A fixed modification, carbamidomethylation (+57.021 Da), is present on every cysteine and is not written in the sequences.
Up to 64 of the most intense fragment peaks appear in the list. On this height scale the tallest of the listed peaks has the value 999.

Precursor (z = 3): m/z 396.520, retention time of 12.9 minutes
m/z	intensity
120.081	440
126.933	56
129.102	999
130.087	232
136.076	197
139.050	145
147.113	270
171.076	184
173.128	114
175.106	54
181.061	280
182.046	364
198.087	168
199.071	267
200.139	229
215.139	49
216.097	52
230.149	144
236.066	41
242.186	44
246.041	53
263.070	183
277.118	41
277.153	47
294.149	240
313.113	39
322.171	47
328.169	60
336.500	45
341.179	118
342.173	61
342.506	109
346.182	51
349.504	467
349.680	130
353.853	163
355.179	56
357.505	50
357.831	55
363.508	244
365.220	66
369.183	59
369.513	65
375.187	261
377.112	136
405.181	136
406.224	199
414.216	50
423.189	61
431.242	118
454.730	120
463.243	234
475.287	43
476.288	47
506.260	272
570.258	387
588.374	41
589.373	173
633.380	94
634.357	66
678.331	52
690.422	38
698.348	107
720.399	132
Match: DM[Oxidation]NLKFEM[Oxidation]K, probability 99%
Elemental formula: C50H82N12O17S2; Calculated monoisotopic mass: 1186.5362 Da; Measured neutral mass: 1186.538 Da
Assignments:
120.081	440	imm(F)
126.933	56	unassigned
129.102	999	y_1-H2O
130.087	232	y_1-NH3
136.076	197	unassigned
139.050	145	unassigned
147.113	270	y_1
171.076	184	unassigned
173.128	114	unassigned
175.106	54	unassigned
181.061	280	unassigned
182.046	364	unassigned
198.087	168	unassigned
199.071	267	b_2-CH4SO
200.139	229	unassigned
215.139	49	unassigned
216.097	52	unassigned
230.149	144	y_2-CH4SO
236.066	41	unassigned
242.186	44	unassigned
246.041	53	unassigned
263.070	183	b_2
277.118	41	y_2-NH3
277.153	47	unassigned
294.149	240	y_2
313.113	39	b_3-CH4SO
322.171	47	unassigned
328.169	60	unassigned
336.500	45	unassigned
341.179	118	unassigned
342.173	61	unassigned
342.506	109	unassigned
346.182	51	unassigned
349.504	467	unassigned
349.680	130	y_5^2+
353.853	163	unassigned
355.179	56	unassigned
357.505	50	unassigned
357.831	55	unassigned
363.508	244	unassigned
365.220	66	unassigned
369.183	59	unassigned
369.513	65	unassigned
375.187	261	p-CH4SO^3+
377.112	136	b_3
405.181	136	y_3-H2O
406.224	199	y_6^2+
414.216	50	unassigned
423.189	61	y_3
431.242	118	y_7-CH4SO^2+
454.730	120	y_7-NH3^2+
463.243	234	y_7^2+
475.287	43	unassigned
476.288	47	unassigned
506.260	272	y_4-CH4SO
570.258	387	y_4
588.374	41	unassigned
589.373	173	unassigned
633.380	94	unassigned
634.357	66	y_5-CH4SO
678.331	52	unassigned
690.422	38	unassigned
698.348	107	y_5
720.399	132	unassigned

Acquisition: The protease here was trypsin. Fragmentation: HCD.